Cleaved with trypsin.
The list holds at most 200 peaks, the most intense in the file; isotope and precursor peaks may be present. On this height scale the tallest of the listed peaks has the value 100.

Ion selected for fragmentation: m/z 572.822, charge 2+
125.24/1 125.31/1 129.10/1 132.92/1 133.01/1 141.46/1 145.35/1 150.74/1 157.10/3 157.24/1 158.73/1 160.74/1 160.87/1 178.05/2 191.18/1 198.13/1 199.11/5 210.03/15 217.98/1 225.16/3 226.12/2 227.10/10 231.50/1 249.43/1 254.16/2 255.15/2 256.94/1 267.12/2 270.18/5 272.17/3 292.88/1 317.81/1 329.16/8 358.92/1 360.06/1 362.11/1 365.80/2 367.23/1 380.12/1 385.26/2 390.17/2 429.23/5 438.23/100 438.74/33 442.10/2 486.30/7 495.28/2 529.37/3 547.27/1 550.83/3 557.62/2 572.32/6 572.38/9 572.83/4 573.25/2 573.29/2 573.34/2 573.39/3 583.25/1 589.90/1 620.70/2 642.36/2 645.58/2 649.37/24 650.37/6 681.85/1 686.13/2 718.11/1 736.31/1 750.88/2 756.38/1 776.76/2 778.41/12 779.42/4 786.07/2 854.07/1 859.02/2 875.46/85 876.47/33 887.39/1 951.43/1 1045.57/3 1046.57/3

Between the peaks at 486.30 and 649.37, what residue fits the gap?
The separation is 163.07, consistent with tyrosine (Y) at residue mass 163.06.

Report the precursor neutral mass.
Multiplying (m/z − 1.00728) by 2 gives a neutral mass of 1143.629 Da.

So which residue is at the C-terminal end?
The residue is arginine (R).

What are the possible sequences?
VGIPEYTLPR
Posterior probability: 0.99

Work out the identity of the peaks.
mz,ion
129.10,a2
157.10,b2
199.11,internal PE-CO
227.10,internal PE
254.16,y2-H2O
255.15,y2-NH3
270.18,b3
272.17,y2
367.23,b4
385.26,y3
390.17,internal PEY
429.23,y7-H2O 2+
438.23,y7 2+
438.74,y7 2+ M+1
486.30,y4
649.37,y5
650.37,y5 M+1
778.41,y6
779.42,y6 M+1
875.46,y7
876.47,y7 M+1
1045.57,y9
1046.57,y9 M+1

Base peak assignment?
m/z 438.23 is assigned as y7 2+, that is, the last 7 residues (PEYTLPR), charge 2+.

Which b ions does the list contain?
b2, b3 and b4.

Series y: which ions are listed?
y2, y3, y4, y5, y6, y7 and y9.